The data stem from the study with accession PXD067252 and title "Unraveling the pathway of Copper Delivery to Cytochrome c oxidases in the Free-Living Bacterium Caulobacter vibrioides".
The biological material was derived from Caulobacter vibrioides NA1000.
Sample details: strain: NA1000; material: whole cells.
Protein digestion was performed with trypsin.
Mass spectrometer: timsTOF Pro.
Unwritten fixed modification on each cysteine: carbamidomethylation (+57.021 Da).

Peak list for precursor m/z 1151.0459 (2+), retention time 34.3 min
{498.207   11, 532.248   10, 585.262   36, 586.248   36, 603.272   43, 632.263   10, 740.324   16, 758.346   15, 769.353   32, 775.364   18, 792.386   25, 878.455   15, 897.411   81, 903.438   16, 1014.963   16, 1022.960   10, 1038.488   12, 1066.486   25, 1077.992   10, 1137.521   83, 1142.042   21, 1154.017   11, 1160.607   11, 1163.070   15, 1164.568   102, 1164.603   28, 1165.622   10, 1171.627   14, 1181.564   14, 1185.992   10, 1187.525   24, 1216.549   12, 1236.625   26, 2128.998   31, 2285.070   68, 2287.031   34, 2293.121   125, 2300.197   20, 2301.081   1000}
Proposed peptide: TATGSNATAQYAPAVGACYADLK 0.90
Modified residues: only the fixed ones; Formula: C98H153N27O35S; Monoisotopic mass: 2300.0743 Da; Error: +1.3 ppm; Intensity explained: 73%; Protein match: Xylan alpha-1,2-glucuronidase (CCNA_02902, A0A0H3CDD7); Position in protein: 572-594; Taxon: Caulobacter vibrioides; Observed mass: 2300.077 Da; Order not shown by the fragments: T1-A2, T3-A7, T8-A9, Q10-Y11, P13-V15, G16-A17, C18-K23
Fragment matches: y6 (769.35), y8 (897.41), y11 (1164.57), y21 (2129.00), b7 (603.27), b9 (775.36), b11 (1066.49), b12 (1137.52), b7-H2O (585.26), b7-NH3 (586.25), b13-H2O (1216.55), a11 (1038.49), prec-H2O++ (1142.04), prec (2301.08)